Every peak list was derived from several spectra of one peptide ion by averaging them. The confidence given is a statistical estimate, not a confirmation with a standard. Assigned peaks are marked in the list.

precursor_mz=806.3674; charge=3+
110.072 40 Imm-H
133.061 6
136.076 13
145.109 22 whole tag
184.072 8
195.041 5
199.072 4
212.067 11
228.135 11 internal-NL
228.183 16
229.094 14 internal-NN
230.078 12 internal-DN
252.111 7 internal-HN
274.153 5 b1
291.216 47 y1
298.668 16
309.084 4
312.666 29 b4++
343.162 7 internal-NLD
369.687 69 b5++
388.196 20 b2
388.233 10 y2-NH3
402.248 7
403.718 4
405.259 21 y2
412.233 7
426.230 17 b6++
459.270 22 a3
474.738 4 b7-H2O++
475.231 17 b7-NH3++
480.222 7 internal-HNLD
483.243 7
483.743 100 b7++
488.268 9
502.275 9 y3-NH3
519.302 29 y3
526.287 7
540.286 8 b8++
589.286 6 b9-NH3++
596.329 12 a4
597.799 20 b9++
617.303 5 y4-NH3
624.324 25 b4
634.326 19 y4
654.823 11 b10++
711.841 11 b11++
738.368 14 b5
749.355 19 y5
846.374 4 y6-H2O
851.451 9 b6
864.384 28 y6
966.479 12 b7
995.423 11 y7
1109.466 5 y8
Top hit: [iTRAQ4plex]-ENVHNLDIDNNMDDDNNK[iTRAQ4plex], 0.99
Modified residues: an iTRAQ 4-plex tag on the N-terminus and an iTRAQ 4-plex tag on K18
Molecular formula: C91[13C]6H153N29[15N]2O39S
Order taken from the database: V3-H4

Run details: The sample was taken from Plasmodium falciparum. Fragmentation was carried out by HCD.